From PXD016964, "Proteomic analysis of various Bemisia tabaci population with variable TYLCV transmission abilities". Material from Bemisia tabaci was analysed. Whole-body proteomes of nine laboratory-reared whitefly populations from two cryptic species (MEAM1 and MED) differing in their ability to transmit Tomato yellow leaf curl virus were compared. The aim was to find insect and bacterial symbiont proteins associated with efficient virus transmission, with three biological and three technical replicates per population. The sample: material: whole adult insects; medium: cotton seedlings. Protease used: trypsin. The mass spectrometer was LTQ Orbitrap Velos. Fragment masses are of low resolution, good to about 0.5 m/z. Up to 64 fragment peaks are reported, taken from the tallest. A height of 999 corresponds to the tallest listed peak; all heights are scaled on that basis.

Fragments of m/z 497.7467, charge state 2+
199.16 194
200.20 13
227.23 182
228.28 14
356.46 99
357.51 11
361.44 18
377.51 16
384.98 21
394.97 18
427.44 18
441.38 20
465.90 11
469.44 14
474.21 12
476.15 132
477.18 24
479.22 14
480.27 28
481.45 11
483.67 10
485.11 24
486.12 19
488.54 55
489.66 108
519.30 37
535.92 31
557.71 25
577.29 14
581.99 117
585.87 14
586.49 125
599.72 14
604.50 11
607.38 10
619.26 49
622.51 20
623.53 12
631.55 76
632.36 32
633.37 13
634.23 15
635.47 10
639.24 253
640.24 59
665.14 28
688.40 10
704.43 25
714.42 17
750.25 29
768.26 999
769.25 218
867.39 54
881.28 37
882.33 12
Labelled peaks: 476.15 [y4+], 639.24 [y5+ +Y], 768.26 [y6+ +E], 881.28 [y7+ +I], 227.23 [b2+ +II], 519.30 [b4+ +EY], 750.25 [y6-H2O+], 199.16 [a2+], 489.66 [parent-NH3++], 477.18 [y4+ iso1], 640.24 [y5+ iso1], 769.25 [y6+ iso1], 882.33 [y7+ iso1]
Leading candidate: IIEYN(deam)GER - 98%
Precursor mass error: +2.1 ppm; Backbone bonds with an ion: 4 of 7; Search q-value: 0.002; Neutral mass: 993.479 Da